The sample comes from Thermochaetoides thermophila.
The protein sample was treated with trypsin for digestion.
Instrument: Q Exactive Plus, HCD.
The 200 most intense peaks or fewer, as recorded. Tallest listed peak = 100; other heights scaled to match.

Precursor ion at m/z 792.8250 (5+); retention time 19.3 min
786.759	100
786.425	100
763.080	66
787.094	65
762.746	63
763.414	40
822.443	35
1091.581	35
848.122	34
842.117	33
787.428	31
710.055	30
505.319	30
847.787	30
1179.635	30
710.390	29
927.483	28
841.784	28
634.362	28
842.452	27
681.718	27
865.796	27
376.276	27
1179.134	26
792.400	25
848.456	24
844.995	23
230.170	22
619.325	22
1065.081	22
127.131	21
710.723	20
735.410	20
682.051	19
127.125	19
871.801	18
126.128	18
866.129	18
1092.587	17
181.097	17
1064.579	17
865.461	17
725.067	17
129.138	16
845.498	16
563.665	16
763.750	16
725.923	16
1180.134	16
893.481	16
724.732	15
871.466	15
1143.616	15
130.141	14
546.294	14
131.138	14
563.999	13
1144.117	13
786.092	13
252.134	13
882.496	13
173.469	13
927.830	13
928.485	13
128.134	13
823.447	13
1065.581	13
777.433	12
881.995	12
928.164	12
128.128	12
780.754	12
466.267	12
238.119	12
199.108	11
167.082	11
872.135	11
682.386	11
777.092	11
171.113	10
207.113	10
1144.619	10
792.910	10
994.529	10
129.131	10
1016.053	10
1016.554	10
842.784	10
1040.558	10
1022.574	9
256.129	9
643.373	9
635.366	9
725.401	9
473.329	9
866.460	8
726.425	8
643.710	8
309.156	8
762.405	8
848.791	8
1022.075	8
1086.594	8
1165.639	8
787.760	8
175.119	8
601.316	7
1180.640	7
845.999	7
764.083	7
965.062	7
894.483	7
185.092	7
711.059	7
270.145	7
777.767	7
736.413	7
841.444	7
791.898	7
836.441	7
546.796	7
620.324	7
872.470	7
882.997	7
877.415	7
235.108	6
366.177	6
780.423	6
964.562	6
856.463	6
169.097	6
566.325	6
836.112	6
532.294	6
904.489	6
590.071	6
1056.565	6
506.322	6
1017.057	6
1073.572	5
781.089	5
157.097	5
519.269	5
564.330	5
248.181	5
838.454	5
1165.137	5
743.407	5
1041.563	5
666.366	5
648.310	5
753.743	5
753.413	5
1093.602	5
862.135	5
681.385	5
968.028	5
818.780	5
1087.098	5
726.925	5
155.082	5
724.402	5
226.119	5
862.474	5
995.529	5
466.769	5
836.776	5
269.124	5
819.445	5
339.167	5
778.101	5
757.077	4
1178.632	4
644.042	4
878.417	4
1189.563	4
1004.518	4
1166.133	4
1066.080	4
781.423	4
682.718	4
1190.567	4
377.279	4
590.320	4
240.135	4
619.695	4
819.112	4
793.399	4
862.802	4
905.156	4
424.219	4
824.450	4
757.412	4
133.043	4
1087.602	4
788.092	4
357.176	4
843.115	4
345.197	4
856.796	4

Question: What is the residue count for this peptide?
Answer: A total of 30 residues.

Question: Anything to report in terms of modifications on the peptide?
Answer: Yes, namely a TMT 6/10/11-plex tag on the N-terminus, a TMT 6/10/11-plex tag on K3, a TMT 6/10/11-plex tag on K9, deamidation on N13 and a TMT 6/10/11-plex tag on K30.

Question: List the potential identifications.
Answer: [+229.1629]-DNK[+229.1629]DTVAEK[+229.1629]PAAN[+0.9840]ENAPSAVSAPTASTEEK[+229.1629]
Chance of being right: 0.95
Not ruled out: nothing close

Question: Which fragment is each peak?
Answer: reporter (126.13) | reporter (127.13) | reporter (127.13) | reporter (128.13) | reporter (128.13) | reporter (129.13) | reporter (129.14) | reporter (130.14) | reporter (131.14) | int(PS-CO) (157.10) | int(PS-H2O) (167.08) | int(PA) (169.10) | int(VA) (171.11) | int(PT-H2O) (181.10) | int(PS) (185.09) | int(PT) (199.11) | cleaved tag (230.17) | int(APS-H2O) (238.12) | int(PAA) (240.14) | int(APT-H2O) (252.13) | int(APS) (256.13) | int(APT) (270.15) | b1 (345.20) | int(SAPT) (357.18) | y1 (376.28) | y1 M+1 (377.28) | b4²⁺ (466.27) | b4²⁺ M+1 (466.77) | y2 (505.32) | y2 M+1 (506.32) | y8²⁺ (546.29) | y8²⁺ M+1 (546.80) | b9³⁺ (563.67) | b9³⁺ M+1 (564.00) | b9³⁺ M+2 (564.33) | b6²⁺ (566.33) | b11³⁺ (619.70) | y3 (634.36) | y3 M+1 (635.37) | b12³⁺ (643.37) | b12³⁺ M+1 (643.71) | b12³⁺ M+2 (644.04) | b8²⁺ (666.37) | b13³⁺ (681.72) | b13³⁺ M+1 (682.05) | b13³⁺ M+2 (682.39) | b13³⁺ M+3 (682.72) | b14³⁺ (724.73) | b14³⁺ M+1 (725.07) | b14³⁺ M+2 (725.40) | y4 (735.41) | y4 M+1 (736.41) | b15³⁺ (762.75) | b15³⁺ M+1 (763.08) | b15³⁺ M+2 (763.41) | b15³⁺ M+3 (763.75) | b16³⁺ (786.43) | b16³⁺ M+1 (786.76) | b16³⁺ M+2 (787.09) | b16³⁺ M+3 (787.43) | b17³⁺ (818.78) | b17³⁺ M+1 (819.11) | b17³⁺ M+2 (819.45) | y5 (822.44) | y5 M+1 (823.45) | y5 M+2 (824.45) | b9²⁺ (845.00) | b9²⁺ M+1 (845.50) | b9²⁺ M+2 (846.00) | b18³⁺ (847.79) | b18³⁺ M+1 (848.12) | b18³⁺ M+2 (848.46) | b18³⁺ M+3 (848.79) | b19³⁺ (871.47) | b19³⁺ M+1 (871.80) | b19³⁺ M+2 (872.14) | b19³⁺ M+3 (872.47) | y6 (893.48) | y6 M+1 (894.48) | b20³⁺ (904.49) | b12²⁺ (964.56) | b12²⁺ M+1 (965.06) | y7 (994.53) | y7 M+1 (995.53) | b13²⁺ (1022.08) | b13²⁺ M+1 (1022.57) | y8-H2O (1073.57) | b14²⁺ (1086.59) | b14²⁺ M+1 (1087.10) | b14²⁺ M+2 (1087.60) | y8 (1091.58) | y8 M+1 (1092.59) | b15²⁺ (1143.62) | b15²⁺ M+1 (1144.12) | b15²⁺ M+2 (1144.62) | b16²⁺ (1179.13) | b16²⁺ M+1 (1179.64) | b16²⁺ M+2 (1180.13) | b16²⁺ M+3 (1180.64)

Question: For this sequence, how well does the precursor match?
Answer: Taking 792.8229 as the calculated m/z, the error equals +2.6 ppm.

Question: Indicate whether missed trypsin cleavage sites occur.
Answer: 1 missed, following K3.

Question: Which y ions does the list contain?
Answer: y1, y2, y3, y4, y5, y6, y7 and y8.